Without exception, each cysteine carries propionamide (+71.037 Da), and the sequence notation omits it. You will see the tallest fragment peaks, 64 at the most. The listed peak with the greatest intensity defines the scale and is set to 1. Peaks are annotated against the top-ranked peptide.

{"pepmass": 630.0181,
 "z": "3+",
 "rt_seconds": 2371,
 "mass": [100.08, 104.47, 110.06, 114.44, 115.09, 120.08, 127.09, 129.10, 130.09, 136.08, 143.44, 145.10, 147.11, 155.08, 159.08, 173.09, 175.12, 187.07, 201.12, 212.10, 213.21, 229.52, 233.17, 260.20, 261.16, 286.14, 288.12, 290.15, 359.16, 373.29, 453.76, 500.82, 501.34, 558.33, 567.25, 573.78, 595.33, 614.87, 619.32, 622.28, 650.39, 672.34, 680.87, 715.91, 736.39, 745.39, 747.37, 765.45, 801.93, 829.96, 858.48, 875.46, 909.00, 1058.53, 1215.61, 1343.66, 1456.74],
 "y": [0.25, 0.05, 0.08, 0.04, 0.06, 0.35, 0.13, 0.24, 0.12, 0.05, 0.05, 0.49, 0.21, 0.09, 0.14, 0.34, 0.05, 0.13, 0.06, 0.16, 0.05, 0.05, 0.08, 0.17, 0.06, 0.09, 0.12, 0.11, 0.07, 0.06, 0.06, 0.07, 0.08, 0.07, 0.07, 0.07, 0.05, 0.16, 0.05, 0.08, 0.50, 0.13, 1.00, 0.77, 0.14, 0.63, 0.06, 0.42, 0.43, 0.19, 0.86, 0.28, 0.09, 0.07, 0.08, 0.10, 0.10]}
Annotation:
m/z 147.11: y1
m/z 260.20: y2
m/z 373.29: y3
m/z 501.34: y5
m/z 500.82: y9^2
m/z 614.87: y11^2
m/z 650.39: y12^2
m/z 715.91: y13^2
m/z 765.45: y14^2
m/z 829.96: y15^2
m/z 858.48: y16^2
m/z 909.00: y17^2
m/z 173.09: b2
m/z 359.16: b4
m/z 129.10: y1-H2O
m/z 130.09: y1-NH3
m/z 155.08: b2-H2O
m/z 212.10: b3-H2O
m/z 145.10: a2
m/z 159.08: int(TG)
m/z 187.07: int(GE)
m/z 286.14: int(GEV)
m/z 288.12: int(TGE)
Sequence: ATGEVMAIDRTLEGALLK (0.99)
Modified residues: none | Elemental formula: C81H142N22O27S | Calculated monoisotopic mass: 1887.0135 Da | Share of listed intensity explained: 53% | Bond coverage: 12 of 17 | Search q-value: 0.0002

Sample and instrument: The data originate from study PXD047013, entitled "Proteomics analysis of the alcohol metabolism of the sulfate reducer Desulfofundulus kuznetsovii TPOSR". The origin of the sample is Desulfofundulus sp. TPOSR. The sample: strain: TPOSR (DSM 110707); genome: GCF_011393055.1; material: cells; treatment: lactate (20 mM) as electron donor; time: mid-exponential phase. The sample was digested using trypsin. Fragmentation: HCD; instrument: Orbitrap Exploris 480.